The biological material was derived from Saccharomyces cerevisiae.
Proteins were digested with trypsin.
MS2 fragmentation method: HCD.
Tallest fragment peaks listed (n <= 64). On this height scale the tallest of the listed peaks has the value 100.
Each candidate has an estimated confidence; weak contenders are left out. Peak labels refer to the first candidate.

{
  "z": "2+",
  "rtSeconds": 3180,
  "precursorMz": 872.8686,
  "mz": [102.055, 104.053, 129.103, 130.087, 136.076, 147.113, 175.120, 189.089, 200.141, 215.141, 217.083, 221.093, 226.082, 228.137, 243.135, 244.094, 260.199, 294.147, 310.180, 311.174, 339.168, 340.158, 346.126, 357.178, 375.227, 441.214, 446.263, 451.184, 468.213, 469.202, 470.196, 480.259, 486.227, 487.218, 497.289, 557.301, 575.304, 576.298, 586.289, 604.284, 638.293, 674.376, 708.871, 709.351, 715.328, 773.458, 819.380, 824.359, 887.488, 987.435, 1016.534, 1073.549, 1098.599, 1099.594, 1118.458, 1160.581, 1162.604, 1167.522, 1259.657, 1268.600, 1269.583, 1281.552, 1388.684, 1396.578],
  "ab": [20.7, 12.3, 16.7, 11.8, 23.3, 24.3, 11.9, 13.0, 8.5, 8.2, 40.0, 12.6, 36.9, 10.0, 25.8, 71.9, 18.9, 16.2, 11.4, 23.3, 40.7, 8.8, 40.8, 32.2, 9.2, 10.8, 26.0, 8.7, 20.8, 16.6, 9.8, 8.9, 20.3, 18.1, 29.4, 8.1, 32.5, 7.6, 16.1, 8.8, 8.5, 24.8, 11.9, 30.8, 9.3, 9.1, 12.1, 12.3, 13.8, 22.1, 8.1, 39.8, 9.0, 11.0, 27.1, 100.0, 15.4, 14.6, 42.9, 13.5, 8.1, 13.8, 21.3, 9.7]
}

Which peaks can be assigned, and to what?
- 147.113: y1 +K
- 310.180: y2 +Y
- 441.214: y3 +M
- 604.284: y4 +Y
- 819.380: y6 +TN
- 1167.522: y9 +SNF
- 217.083: b2 +TD
- 346.126: b3 +E
- 129.103: y1-18
- 130.087: y1-17
- 189.089: a2
- 102.055: imm(E)
- 104.053: imm(M)
- 136.076: imm(Y)

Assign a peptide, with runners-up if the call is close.
TDEMTSNFTNYMYK 0.99
Apparently also in the isolation window: ENLEVSGENVVEADLK/2 at m/z 872.93, with b2 244.094, y2 260.199, b3 357.178, y3 375.227, y4 446.263, y5 575.304, y6 674.376, y8 887.488, y9 1016.534, y10 1073.549, y11 1160.581, y12 1259.657